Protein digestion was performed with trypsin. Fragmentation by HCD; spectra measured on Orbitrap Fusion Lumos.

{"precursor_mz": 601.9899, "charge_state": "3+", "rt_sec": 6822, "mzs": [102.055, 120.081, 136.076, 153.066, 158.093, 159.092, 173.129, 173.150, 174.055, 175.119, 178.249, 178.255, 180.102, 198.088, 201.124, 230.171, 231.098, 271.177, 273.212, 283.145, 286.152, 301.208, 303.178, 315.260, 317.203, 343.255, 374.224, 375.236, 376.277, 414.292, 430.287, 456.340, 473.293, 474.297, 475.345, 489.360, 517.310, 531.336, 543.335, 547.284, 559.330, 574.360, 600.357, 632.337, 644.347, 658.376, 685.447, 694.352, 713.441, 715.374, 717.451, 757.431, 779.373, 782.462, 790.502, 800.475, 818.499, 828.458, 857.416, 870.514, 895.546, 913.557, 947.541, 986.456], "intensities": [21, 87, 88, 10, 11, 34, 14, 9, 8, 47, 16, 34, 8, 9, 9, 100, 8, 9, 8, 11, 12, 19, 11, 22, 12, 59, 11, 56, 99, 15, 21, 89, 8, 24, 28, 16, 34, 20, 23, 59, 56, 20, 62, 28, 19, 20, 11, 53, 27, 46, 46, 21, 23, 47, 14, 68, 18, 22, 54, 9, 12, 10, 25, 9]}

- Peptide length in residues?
  The peptide is 13 residues long.

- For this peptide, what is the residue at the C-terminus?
  The residue is arginine (R).

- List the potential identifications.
    [+229.1629]-LLFNTEYFGDSLR	0.99

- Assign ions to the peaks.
  230.17 = intact tag, 456.34 = b2, 136.08 = immonium Y, 120.08 = immonium F, 343.26 = b1, 547.28 = y5, 375.24 = y3, 857.42 = y7, 694.35 = y6, 175.12 = y1, 717.45 = b4, 947.54 = b6, 315.26 = a1, 102.06 = immonium E, 818.50 = b5, 790.50 = a5, 173.13 = int SL-CO, 158.09 = y1-NH3, 986.46 = y8, 201.12 = int SL, 271.18 = y2-NH3, 231.10 = int TE